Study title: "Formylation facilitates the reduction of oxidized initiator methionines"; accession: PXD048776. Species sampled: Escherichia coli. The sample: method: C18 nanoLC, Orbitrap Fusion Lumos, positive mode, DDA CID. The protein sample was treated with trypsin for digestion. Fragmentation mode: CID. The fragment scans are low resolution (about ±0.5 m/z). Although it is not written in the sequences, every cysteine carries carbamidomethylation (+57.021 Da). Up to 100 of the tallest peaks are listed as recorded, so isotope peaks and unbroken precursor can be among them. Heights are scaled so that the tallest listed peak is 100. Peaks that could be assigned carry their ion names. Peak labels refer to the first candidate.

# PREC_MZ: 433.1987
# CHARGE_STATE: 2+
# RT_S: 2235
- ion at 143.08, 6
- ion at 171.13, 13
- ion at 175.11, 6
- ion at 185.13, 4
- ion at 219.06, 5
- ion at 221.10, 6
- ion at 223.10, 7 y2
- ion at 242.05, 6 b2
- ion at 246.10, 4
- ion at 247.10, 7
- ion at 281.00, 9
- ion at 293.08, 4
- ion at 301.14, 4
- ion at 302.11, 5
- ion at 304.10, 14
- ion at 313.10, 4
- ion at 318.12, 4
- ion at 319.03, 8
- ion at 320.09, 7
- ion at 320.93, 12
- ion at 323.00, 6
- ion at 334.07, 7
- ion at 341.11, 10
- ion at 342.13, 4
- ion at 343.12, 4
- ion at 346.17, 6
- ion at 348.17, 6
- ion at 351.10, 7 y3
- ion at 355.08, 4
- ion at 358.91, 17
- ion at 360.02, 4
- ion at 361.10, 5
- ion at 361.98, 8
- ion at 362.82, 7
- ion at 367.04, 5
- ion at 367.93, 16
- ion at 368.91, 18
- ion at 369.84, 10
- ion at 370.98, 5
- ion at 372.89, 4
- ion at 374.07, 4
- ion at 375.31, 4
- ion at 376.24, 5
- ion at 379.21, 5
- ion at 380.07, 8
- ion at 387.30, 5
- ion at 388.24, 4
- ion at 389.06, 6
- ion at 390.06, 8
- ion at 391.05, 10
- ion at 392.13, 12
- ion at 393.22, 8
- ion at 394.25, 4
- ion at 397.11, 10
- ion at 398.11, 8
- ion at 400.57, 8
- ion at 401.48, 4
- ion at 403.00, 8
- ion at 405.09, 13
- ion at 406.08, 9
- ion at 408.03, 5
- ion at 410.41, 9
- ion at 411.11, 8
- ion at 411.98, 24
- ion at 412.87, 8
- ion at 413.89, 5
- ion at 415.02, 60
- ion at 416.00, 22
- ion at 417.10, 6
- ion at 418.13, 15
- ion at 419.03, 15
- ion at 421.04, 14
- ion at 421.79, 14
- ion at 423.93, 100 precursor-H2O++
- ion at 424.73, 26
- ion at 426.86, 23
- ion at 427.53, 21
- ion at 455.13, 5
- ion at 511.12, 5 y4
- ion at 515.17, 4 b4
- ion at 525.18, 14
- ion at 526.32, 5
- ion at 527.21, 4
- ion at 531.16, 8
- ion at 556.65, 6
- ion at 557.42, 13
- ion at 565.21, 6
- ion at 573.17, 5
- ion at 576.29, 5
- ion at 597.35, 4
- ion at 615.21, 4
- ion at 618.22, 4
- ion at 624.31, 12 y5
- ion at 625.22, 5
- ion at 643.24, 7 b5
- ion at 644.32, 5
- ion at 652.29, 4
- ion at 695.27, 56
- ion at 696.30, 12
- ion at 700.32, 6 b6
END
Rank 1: QLLCQGM(+15.99) (low)